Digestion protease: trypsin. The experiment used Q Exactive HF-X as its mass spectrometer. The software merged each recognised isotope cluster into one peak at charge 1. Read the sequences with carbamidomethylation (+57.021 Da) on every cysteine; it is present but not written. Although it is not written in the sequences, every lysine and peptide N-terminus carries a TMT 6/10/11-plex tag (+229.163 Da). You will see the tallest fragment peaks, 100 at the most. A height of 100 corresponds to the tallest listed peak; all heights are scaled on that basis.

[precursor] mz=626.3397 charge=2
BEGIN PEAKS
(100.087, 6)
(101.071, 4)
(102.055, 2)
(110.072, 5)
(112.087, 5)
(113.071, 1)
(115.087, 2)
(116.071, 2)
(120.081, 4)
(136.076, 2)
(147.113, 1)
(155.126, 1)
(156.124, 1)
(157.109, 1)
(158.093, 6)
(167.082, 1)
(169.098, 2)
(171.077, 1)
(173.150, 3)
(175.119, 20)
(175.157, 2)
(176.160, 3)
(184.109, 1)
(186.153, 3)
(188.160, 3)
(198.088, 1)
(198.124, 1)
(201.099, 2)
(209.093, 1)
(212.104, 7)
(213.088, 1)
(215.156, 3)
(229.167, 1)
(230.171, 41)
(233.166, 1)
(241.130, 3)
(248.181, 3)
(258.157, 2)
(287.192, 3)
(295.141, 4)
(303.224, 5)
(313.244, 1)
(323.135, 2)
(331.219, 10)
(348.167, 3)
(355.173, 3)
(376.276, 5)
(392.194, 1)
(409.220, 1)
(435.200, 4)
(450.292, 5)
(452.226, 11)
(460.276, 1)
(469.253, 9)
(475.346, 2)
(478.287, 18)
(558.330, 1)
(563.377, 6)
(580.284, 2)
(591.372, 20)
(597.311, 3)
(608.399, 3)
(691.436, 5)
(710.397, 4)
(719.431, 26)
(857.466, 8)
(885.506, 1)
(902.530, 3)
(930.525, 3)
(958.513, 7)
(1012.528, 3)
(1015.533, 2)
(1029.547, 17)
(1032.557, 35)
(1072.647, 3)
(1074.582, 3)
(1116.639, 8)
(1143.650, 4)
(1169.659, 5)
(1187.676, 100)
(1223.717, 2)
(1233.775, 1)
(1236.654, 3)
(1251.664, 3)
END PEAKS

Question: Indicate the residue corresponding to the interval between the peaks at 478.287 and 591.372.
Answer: The interval measures 113.085 and matches leucine or isoleucine (L/I), residue mass 113.084.

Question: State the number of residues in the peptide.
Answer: Residues: 8.

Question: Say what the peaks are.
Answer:
| m/z | ion |
|---|---|
| 175.119 | y1 +R |
| 331.219 | b1 +T |
| 478.287 | b2 +F |
| 591.372 | b3 +I |
| 719.431 | b4 +Q |
| 930.525 | b6 +PN |
| 157.109 | y1-H2O |
| 158.093 | y1-NH3 |
| 258.157 | y2-CH4SO |
| 469.253 | y4-CH4SO |
| 597.311 | y5-CH4SO |
| 710.397 | y6-CH4SO |
| 857.466 | y7-CH4SO |
| 460.276 | b2-H2O |
| 303.224 | a1 |
| 450.292 | a2 |
| 563.377 | a3 |
| 691.436 | a4 |
| 902.530 | a6 |
| 101.071 | Imm-Q |
| 112.087 | Imm-R-NH3 |
| 120.081 | Imm-F |
| 230.171 | intact tag |

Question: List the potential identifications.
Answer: TFIQPNM(ox)R, almost certain, 98%

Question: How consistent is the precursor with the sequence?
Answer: Computed m/z 626.3395, giving +0.3 ppm error.

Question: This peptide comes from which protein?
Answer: Amidophosphoribosyltransferase (PPAT, Q06203), residues 356 to 363.